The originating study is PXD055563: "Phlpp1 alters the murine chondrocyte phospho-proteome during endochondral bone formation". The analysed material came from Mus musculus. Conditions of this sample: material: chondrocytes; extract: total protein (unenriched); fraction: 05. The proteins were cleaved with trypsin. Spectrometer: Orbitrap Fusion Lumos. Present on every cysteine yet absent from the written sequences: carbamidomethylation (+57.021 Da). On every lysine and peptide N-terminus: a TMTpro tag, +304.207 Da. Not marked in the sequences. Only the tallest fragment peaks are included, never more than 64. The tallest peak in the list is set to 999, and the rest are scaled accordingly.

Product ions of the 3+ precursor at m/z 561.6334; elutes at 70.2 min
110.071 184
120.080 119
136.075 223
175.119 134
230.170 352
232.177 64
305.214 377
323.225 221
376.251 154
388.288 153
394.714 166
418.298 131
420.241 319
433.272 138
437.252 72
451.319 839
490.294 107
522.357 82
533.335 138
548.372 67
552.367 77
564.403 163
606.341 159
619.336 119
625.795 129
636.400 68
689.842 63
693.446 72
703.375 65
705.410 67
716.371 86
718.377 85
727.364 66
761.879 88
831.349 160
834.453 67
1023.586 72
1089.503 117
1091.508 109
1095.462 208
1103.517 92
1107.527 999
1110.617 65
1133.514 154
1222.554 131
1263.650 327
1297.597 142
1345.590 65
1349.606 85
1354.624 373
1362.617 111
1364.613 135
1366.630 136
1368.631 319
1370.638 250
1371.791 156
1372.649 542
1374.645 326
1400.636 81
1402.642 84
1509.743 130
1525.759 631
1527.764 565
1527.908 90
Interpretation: DLAAMCHEK [65%] / none of these [35%]
Interpreted peaks: 110.071 Imm-H; 305.214 intact tag; 420.241 b1+; 451.319 y1+; 1263.650 y8+